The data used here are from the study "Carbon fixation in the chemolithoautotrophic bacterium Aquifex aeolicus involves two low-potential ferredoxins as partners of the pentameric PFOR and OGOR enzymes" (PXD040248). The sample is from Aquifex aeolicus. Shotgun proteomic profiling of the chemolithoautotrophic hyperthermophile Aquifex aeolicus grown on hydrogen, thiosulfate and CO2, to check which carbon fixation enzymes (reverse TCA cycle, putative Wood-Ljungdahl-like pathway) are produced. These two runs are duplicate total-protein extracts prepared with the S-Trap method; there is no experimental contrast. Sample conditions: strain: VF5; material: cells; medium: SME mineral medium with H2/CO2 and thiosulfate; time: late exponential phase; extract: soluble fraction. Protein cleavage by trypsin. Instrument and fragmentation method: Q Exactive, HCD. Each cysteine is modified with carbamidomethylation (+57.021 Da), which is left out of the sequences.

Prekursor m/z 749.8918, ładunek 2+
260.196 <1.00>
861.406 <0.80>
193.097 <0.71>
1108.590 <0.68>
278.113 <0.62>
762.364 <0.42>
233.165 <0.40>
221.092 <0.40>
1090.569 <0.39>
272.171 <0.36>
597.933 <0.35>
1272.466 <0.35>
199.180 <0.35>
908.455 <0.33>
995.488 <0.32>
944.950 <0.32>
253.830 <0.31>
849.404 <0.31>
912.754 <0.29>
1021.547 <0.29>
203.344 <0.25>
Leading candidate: GYGISLKEFEDIK
Match probability: 99%
Modifications: none; Calculated monoisotopic mass: 1497.7715 Da; Precursor mass error: -1.6 ppm; Cleavages seen: 5 of 12; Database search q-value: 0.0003; Protein: Gcp-like domain-containing protein (aq_082, O66494); Residues the ladder does not order: G1-Y2, L6-D11, I12-K13
Assignments:
260.196 <1.00> = y2
861.406 <0.80> = ?
193.097 <0.71> = a2
1108.590 <0.68> = y9
278.113 <0.62> = b3
762.364 <0.42> = y6-H2O
233.165 <0.40> = ?
221.092 <0.40> = b2
1090.569 <0.39> = y9-H2O
272.171 <0.36> = ?
597.933 <0.35> = ?
1272.466 <0.35> = ?
199.180 <0.35> = ?
908.455 <0.33> = ?
995.488 <0.32> = ?
944.950 <0.32> = ?
253.830 <0.31> = ?
849.404 <0.31> = ?
912.754 <0.29> = ?
1021.547 <0.29> = y8
203.344 <0.25> = ?